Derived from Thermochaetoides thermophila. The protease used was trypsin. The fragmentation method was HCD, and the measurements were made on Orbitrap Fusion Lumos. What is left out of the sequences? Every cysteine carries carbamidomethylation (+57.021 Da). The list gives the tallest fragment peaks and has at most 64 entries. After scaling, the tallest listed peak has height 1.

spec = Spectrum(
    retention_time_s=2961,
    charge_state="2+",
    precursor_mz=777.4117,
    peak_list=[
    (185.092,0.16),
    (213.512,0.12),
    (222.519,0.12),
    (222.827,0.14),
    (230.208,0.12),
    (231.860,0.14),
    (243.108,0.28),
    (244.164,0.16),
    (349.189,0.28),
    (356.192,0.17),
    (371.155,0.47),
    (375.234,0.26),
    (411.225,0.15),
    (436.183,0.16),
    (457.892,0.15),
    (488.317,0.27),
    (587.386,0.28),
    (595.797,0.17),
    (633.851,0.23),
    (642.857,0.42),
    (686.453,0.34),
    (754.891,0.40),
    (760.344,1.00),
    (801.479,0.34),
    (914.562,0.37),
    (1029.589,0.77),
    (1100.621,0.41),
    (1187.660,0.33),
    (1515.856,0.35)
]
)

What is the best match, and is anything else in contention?
[Gln->pyro-Glu]-QSAPSADLDVVLTVR [0.99]

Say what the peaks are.
1029.589 = y(9), 371.155 = internal PSAD, 642.857 = y(12)^2+, 1100.621 = y(10), 914.562 = y(8), 686.453 = y(6), 801.479 = y(7), 1187.660 = y(11), 587.386 = y(5), 488.317 = y(4), 375.234 = y(3), 633.851 = y(12)-H2O^2+, 185.092 = internal PS, 436.183 = b(5)-H2O

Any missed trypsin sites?
No.

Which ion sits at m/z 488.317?
m/z 488.317 = y(4); the last 4 residues (LTVR), charge 1+.

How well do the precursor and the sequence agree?
The deviation from the calculated m/z of 777.4121 is -0.5 ppm.

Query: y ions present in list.
y3, y4, y5, y6, y7, y8, y9, y10, y11 and y12.